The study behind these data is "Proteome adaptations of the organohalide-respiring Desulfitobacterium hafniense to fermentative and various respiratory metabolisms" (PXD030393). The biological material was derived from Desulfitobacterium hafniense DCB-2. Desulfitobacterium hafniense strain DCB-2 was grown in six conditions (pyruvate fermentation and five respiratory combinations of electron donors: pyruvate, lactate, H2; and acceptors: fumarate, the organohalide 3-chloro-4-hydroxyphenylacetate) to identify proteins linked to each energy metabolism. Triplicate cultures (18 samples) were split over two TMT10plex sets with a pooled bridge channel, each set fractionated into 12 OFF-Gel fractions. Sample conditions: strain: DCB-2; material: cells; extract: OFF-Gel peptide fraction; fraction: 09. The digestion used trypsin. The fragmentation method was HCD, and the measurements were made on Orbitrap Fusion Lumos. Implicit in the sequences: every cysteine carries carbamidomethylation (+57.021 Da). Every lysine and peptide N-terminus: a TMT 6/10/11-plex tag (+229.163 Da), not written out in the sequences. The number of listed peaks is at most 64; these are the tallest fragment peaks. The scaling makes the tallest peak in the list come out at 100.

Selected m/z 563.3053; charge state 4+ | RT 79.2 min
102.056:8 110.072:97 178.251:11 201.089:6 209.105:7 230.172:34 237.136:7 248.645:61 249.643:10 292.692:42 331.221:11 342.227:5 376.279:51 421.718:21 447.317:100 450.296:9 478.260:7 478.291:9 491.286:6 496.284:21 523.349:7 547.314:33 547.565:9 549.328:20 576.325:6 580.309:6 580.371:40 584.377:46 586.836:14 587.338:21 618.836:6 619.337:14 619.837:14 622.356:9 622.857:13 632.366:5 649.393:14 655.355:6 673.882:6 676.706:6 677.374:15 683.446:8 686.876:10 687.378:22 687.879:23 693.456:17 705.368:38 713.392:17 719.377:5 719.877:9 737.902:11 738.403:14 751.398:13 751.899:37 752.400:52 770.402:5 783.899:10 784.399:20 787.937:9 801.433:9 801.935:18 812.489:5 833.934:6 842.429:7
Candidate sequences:
* TGSTEHLFGM(+15.99)NHLGFK: 90%
* TGSTEHLFGMNH(+15.99)LGFK: 10%
The fragments leave the site open.
Modified residues: oxidation on M10 | Molecular formula: C95[13C]8H158N24[15N]2O28S | Monoisotopic mass: 2249.1669 Da | Backbone bonds with an ion: 10 of 15 | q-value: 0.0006 | From protein: protein-glutamate O-methyltransferase (Dhaf_4203, B8FTW8) | Position in protein: 236-251 | Species: Desulfitobacterium hafniense | Neutral mass: 2249.192 Da | Cleavage: one end was not made by the enzyme
Fragment annotation for the leading candidate:
imm. E 102.06
imm. H 110.07
tag ion 230.17
b1 331.22
y1 376.28
b6++ 421.72
b7++ 478.26
y2 523.35
b4 576.33
b9++ 580.31
y3 580.37
a5 677.37
y4 693.46
b5 705.37
b6 842.43